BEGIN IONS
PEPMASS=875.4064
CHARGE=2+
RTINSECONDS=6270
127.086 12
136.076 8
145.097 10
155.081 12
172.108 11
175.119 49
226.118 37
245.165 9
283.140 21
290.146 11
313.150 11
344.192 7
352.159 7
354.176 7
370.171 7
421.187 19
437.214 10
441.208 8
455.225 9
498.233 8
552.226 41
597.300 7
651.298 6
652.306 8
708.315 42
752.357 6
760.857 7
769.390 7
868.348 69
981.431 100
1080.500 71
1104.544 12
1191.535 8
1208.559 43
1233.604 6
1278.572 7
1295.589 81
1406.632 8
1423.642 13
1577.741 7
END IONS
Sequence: TAGPQSQVLC[+57.0215]GVMMDR, 0.99
Mods: carbamidomethylation on C10; Elemental formula: C70H120N22O24S3; Precursor error: -1.5 ppm; Bond coverage: 13 of 15; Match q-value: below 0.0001; Organism: Mus musculus
Annotated peaks: 145.097 = a2, 155.081 = b2-H2O, 175.119 = y1, 226.118 = internal-PQ, 283.140 = internal-GPQ, 290.146 = y2, 313.150 = internal-PQS, 354.176 = internal-AGPQ, 370.171 = internal-GPQS, 421.187 = y3, 437.214 = b5-H2O, 441.208 = internal-PQSQ, 455.225 = b5, 552.226 = y4, 651.298 = y5, 652.306 = b7-H2O, 708.315 = y6, 752.357 = b8-NH3, 760.857 = y13++, 769.390 = b8, 868.348 = y7, 981.431 = y8, 1080.500 = y9, 1191.535 = y10-NH3, 1208.559 = y10, 1278.572 = y11-NH3, 1295.589 = y11, 1406.632 = y12-NH3, 1423.642 = y12

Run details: The sample derives from Mus musculus. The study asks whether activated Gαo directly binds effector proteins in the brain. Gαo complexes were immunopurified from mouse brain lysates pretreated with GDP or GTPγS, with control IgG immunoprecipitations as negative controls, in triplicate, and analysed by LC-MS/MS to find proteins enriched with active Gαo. Sample conditions: material: whole brain lysate immunoprecipitate; treatment: control IgG IP; extract: gel plug in-gel tryptic digest. Digested with trypsin. Acquired on Q Exactive Plus.